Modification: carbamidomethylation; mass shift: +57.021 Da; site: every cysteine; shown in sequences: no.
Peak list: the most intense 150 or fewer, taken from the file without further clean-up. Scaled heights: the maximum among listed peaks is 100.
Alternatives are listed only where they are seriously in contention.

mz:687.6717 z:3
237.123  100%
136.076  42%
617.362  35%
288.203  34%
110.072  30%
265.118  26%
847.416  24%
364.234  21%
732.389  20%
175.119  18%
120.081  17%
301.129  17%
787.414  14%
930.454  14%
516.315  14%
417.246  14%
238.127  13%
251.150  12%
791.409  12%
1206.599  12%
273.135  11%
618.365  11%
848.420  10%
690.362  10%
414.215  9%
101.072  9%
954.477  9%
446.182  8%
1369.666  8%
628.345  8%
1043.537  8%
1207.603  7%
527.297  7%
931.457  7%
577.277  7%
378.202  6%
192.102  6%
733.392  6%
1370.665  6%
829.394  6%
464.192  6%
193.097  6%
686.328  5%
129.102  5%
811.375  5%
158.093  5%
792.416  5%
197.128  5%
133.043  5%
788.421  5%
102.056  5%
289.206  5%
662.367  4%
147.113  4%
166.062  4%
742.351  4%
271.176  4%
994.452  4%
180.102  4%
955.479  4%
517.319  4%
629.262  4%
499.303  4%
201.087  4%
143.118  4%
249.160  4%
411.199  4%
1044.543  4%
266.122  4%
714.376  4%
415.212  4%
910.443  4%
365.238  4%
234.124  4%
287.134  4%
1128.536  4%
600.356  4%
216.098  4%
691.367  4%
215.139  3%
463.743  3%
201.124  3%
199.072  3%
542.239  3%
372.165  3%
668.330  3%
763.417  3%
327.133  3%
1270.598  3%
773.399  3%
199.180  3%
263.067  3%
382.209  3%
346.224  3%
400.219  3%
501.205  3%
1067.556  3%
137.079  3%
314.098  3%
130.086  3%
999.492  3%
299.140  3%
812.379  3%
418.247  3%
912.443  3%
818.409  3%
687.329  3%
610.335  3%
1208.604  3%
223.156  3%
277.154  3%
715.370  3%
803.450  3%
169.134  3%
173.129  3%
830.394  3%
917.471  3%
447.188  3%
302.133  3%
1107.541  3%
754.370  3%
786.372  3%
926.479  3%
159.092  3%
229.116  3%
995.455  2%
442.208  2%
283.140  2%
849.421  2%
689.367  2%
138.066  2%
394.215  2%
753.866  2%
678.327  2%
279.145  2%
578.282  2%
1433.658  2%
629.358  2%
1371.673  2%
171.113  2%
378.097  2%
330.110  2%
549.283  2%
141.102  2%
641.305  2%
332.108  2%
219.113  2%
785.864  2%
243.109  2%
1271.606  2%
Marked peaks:
y1	175.119
y2	288.203
y3	417.246
y4	516.315
y5	617.362
y6	732.389
y7	847.416
y8	994.452
y9	1107.541
y10	1270.598
y11	1433.658
y12^2	785.864
b2	265.118
b3	378.202
b5	628.345
b6	791.409
b7	954.477
b8	1067.556
y1-NH3	158.093
y2-NH3	271.176
y3-NH3	400.219
y6-H2O	714.376
y8-CH4SO	930.454
y9-CH4SO	1043.537
y10-CH4SO	1206.599
y11-CH4SO	1369.666
y12-CH4SO^2	753.866
b5-H2O	610.335
b6-H2O	773.399
a2	237.123
a6	763.417
a7	926.479
int(TV-CO)	173.129
int(TV)	201.124
int(IH-CO)	223.156
int(YI-CO)	249.160
int(IH)	251.150
int(M[+15.9949]D)	263.067
int(HY-CO)	273.135
int(YI)	277.154
int(YY-CO)	299.140
int(HY)	301.129
int(DDT-H2O)	314.098
int(YY)	327.133
int(DDT)	332.108
int(IIH)	364.234
int(M[+15.9949]DD)	378.097
int(IHY)	414.215
int(HYY)	464.192
int(YIIH)	527.297
int(IHYY)	577.277
imm E	102.056
imm H	110.072
imm Y	136.076
imm Y isotope	137.079
a2 isotope	238.127
b2 isotope	266.122
y2 isotope	289.206
int(HY) isotope	302.133
int(IIH) isotope	365.238
y3 isotope	418.247
y4 isotope	517.319
int(IHYY) isotope	578.282
y5 isotope	618.365
y6 isotope	733.392
y12-CH4SO^2 isotope	754.370
y12^2 isotope	786.372
b6 isotope	792.416
y7 isotope	848.420
y7 2nd isotope	849.421
y8-CH4SO isotope	931.457
b7 isotope	955.479
y8 isotope	995.455
y9-CH4SO isotope	1044.543
y10-CH4SO isotope	1207.603
y10-CH4SO 2nd isotope	1208.604
y10 isotope	1271.606
y11-CH4SO isotope	1370.665
y11-CH4SO 2nd isotope	1371.673
Candidates, best first:
1. TYIIHYYLM[+15.9949]DDTVEIR - almost certain
Error: +0.4 ppm
Organism: Homo sapiens
Stretches of unproven order: T1-Y2

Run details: organism=Homo sapiens. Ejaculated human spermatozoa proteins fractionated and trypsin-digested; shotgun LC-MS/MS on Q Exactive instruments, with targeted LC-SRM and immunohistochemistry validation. Sample details: material: ejaculated spermatozoa. Enzymatic digestion was performed using trypsin. The peptide ions were fragmented by HCD.